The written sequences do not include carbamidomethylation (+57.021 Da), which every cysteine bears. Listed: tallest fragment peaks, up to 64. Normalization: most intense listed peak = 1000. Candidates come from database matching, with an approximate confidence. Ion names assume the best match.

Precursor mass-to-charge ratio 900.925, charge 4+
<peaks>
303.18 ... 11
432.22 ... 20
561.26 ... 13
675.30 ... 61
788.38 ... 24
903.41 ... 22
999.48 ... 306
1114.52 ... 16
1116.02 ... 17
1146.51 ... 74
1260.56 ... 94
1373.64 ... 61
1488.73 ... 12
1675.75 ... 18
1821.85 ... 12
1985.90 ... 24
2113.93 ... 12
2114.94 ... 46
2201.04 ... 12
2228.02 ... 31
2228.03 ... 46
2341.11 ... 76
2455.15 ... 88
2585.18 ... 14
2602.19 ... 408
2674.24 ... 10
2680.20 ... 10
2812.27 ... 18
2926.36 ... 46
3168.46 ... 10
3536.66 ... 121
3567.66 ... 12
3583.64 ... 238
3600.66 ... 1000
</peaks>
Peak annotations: 303.18 -> y2+, 432.22 -> y3+, 561.26 -> y4+, 675.30 -> y5+, 788.38 -> y6+, 903.41 -> b16-NH3++, 999.48 -> y8+, 1114.52 -> b19++, 1146.51 -> y9+, 1260.56 -> y10+, 1373.64 -> y11+, 1675.75 -> b15+, 1985.90 -> b17+, 2114.94 -> b18+, 2228.03 -> b19+, 2341.11 -> b20+, 2455.15 -> b21+, 2585.18 -> b22-NH3+, 2602.19 -> b22+, 2680.20 -> y22-H2O+, 2926.36 -> b25+, 3600.66 -> precursor+
Sequences that fit:
* ADAQQNKFNKDQQ[+0.9840]SAFYEILNM[+15.9949]PNLNEEQR | long shot
* ADAQQNKFNKDQ[+0.9840]QSAFYEILNM[+15.9949]PNLNEEQR | long shot
* ADAQQN[+0.9840]KFNKDQQSAFYEILNM[+15.9949]PNLNEEQR | long shot
* ADAQQNKFN[+0.9840]KDQQSAFYEILNM[+15.9949]PNLNEEQR | long shot
The doubt is over which residue is modified.

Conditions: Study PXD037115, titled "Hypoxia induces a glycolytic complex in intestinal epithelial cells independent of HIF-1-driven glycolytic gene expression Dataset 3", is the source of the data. Species sampled: Homo sapiens. Proteins were proteolysed with trypsin. The instrument was Q Exactive. Fragments with a clear isotope pattern were recalculated as singly charged ions.